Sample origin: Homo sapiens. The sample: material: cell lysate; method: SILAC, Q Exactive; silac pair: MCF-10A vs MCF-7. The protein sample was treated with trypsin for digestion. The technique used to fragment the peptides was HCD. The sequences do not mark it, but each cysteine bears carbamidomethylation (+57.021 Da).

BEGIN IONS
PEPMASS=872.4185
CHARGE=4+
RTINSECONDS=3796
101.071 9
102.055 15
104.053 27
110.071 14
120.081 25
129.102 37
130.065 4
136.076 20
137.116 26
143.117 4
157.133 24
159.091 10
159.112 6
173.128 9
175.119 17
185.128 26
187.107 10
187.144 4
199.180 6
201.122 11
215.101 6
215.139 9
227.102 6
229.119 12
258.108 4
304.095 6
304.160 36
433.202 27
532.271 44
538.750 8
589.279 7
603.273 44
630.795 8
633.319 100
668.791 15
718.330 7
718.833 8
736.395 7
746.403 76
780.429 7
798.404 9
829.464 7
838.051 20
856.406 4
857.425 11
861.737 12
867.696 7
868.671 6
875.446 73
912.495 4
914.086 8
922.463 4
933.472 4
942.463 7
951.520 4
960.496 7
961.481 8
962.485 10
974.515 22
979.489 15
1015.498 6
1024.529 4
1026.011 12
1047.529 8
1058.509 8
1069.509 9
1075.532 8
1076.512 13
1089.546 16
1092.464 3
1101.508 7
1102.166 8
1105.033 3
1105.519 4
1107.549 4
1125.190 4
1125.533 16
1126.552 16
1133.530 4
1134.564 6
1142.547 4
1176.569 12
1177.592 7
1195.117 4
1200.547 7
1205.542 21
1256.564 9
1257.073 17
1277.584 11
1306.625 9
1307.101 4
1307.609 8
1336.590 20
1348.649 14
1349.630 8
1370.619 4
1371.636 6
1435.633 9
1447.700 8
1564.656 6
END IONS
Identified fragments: [(101.071, "immonium Q"), (102.055, "immonium E"), (104.053, "immonium M"), (136.076, "immonium Y"), (157.133, "a2"), (173.128, "internal TV-CO"), (175.119, "y1"), (185.128, "b2"), (187.107, "internal DV-CO"), (187.144, "internal LT-CO"), (201.122, "internal TV"), (215.101, "internal DV"), (215.139, "internal LT"), (229.119, "internal VE"), (258.108, "internal EQ"), (304.095, "internal GMD"), (304.160, "y2"), (433.202, "y3"), (532.271, "y4"), (538.750, "b9²⁺"), (603.273, "b10²⁺"), (630.795, "y11-NH3²⁺"), (633.319, "y5"), (668.791, "b11²⁺"), (718.330, "b12²⁺"), (718.833, "b12²⁺ iso1"), (746.403, "y6"), (798.404, "b7"), (838.051, "b22³⁺"), (857.425, "y7-H2O"), (875.446, "y7"), (914.086, "b24³⁺"), (933.472, "a8"), (961.481, "b8"), (962.485, "b8 iso1"), (974.515, "y8"), (1015.498, "y26³⁺"), (1026.011, "y18²⁺"), (1058.509, "b9-H2O"), (1069.509, "b18²⁺"), (1075.532, "y19²⁺"), (1076.512, "b9"), (1089.546, "y9"), (1105.033, "b19²⁺"), (1133.530, "b20²⁺"), (1205.542, "b10"), (1256.564, "b22²⁺"), (1257.073, "b22²⁺ iso1"), (1277.584, "y11"), (1336.590, "b11"), (1348.649, "y12"), (1370.619, "b24²⁺"), (1435.633, "b12"), (1447.700, "y13")]
Possible sequences:
#1 LAEQAERYDEMVESMKKVAGMDVELTVEER selected as M+1 | 0.90
Formula: C146H241N39O53S3
Cleavages seen: 21 of 29
Neutral mass: 3485.645 Da (M+1 peak)